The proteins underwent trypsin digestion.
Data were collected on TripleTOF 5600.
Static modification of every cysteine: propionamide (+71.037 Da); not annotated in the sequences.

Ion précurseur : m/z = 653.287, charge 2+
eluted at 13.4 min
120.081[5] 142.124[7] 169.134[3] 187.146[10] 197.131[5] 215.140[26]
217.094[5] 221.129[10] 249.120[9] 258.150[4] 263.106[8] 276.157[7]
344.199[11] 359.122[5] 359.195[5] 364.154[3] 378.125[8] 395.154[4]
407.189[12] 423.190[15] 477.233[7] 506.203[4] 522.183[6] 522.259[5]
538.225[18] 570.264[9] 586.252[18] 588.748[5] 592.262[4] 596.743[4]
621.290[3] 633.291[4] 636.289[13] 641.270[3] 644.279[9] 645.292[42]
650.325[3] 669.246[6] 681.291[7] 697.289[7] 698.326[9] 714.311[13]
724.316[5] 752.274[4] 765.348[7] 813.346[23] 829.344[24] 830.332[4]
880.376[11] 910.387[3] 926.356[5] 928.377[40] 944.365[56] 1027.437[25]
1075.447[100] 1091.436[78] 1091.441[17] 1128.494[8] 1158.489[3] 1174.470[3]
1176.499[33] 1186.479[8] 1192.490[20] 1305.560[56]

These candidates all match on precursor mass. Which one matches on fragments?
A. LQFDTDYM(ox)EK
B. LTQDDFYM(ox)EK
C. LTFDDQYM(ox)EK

LTFDDQYM(ox)EK, labeled C.

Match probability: 0.99
Ion assignments:
276.157  y2
423.190  y3
586.252  y4
714.311  y5
829.344  y6
944.365  y7
1091.436  y8
1192.490  y9
596.743  y9++
215.140  b2
477.233  b4
592.262  b5
258.150  y2-H2O
359.195  y3-CH4SO
522.259  y4-CH4SO
697.289  y5-NH3
926.356  y7-H2O
1027.437  y8-CH4SO
1174.470  y9-H2O
197.131  b2-H2O
344.199  b3-H2O
187.146  a2
621.290  precursor-CH4SO++
644.279  precursor-H2O++
1305.560  precursor
359.122  internal DDQ
522.183  internal DDQY
120.081  Imm-F